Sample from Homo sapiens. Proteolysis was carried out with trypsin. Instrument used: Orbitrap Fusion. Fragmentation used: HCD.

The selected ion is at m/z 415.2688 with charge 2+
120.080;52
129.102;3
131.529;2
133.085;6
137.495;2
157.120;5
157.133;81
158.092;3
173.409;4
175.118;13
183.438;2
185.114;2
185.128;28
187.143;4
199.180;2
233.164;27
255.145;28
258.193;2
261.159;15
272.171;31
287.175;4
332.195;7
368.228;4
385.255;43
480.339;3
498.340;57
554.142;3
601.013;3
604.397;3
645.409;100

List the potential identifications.
  ALFLIPR - high

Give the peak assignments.
y5: 645.41
a2: 157.13
y4: 498.34
immonium F: 120.08
y3: 385.26
y2: 272.17
b2: 185.13
y2-NH3: 255.15
LF-CO internal: 233.16
LF internal: 261.16
y1: 175.12
b3: 332.20
y3-NH3: 368.23
y1-NH3: 158.09

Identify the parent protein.
TRAF2 and NCK-interacting protein kinase (TNIK, Q9UKE5), residues 241 to 247 (shared; other genes: 2).